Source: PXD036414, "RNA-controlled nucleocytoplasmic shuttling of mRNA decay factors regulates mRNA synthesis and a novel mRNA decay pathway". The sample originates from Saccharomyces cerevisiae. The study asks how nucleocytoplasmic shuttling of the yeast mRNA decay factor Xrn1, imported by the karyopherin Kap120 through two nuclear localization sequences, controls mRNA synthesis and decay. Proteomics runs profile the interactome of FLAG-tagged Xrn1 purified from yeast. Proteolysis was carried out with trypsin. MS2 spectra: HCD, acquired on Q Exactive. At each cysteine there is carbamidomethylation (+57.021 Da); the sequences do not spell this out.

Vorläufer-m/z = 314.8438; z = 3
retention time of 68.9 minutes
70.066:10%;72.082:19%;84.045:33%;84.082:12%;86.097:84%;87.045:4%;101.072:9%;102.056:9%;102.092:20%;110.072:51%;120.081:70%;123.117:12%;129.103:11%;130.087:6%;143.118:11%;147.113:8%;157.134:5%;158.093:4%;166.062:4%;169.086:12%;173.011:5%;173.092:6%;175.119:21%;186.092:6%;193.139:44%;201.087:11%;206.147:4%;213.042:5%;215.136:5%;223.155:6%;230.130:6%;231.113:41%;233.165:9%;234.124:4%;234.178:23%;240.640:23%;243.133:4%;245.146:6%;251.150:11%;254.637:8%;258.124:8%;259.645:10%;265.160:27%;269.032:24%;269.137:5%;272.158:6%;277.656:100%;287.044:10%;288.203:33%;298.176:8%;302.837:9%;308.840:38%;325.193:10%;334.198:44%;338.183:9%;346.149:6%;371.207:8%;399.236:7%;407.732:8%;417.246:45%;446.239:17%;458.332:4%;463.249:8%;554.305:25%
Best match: QFLHELR
Confidence: 99%
Mods: none; Calculated mass: 941.5083 Da; Error: +1.3 ppm; Intensity explained: 58%; Cleavages seen: 6 of 6; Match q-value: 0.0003; Source protein: DNA-directed RNA polymerase III subunit RPC1 (RPO31, P04051); Residues: 122-128; Organism: Saccharomyces cerevisiae; Order not fixed by the main ion series: none
Matched peaks: 175.119 [y1], 288.203 [y2], 417.246 [y3], 554.305 [y4], 277.656 [y4++], 334.198 [y5++], 407.732 [y6++], 272.158 [y6+++], 158.093 [y1-NH3], 399.236 [y3-H2O], 325.193 [y5-H2O++], 258.124 [b2-H2O], 371.207 [b3-H2O], 254.637 [b4-H2O++], 101.072 [a1], 308.840 [precursor-H2O+++], 223.155 [int(LH-CO)], 243.133 [int(EL)], 251.150 [int(LH)], 84.045 [E-H2O immonium], 86.097 [L/I immonium], 102.056 [E immonium], 110.072 [H immonium], 120.081 [F immonium]